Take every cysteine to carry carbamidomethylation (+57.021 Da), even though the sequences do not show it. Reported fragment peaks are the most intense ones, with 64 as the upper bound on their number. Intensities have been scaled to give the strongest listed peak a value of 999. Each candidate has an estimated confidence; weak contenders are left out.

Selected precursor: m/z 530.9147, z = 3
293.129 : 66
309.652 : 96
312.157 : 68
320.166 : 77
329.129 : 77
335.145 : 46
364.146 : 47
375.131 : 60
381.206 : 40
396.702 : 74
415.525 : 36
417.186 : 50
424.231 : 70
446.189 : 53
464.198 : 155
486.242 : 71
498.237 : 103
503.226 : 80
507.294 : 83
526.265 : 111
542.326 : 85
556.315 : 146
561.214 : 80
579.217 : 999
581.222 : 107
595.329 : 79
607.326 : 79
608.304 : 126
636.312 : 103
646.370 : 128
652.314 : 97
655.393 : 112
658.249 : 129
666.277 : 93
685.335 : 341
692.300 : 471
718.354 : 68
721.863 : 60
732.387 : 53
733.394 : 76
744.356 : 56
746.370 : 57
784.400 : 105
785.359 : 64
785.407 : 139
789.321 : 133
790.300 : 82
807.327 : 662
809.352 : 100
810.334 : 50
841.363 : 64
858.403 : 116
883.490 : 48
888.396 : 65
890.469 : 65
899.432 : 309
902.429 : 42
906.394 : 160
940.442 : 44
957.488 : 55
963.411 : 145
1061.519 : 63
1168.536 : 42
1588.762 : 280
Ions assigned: 579.217 y4, 807.327 y6, 692.300 y5, 685.335 b6, 899.432 b8, 906.394 y7, 789.321 y6-18, 784.400 b7, 507.294 b5-18, 790.300 y6-17, 375.131 int CVD, 335.145 y2
Leading candidate: KIGPECVDIDECR
Estimated confidence: confident
Formula: C64H107N19O24S2
Monoisotopic mass: 1589.7178 Da
Error: +2.8 ppm
Explained intensity: 44%
Bond coverage: 5 of 12
Source protein: EGF-containing fibulin-like extracellular matrix protein 2 (EFEMP2, O95967)
Location: 157-169

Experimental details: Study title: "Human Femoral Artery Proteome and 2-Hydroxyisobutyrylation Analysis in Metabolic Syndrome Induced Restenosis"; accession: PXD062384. Taxonomy: Homo sapiens. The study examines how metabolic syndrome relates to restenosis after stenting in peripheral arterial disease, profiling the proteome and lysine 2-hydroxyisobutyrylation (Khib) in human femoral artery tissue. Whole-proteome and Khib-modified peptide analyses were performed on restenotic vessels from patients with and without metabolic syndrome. The peptides come from proteins digested with trypsin. For these measurements the instrument was timsTOF Pro. Peaks come from MaxQuant's processed lists, in which most multiply charged fragments are given as 1+.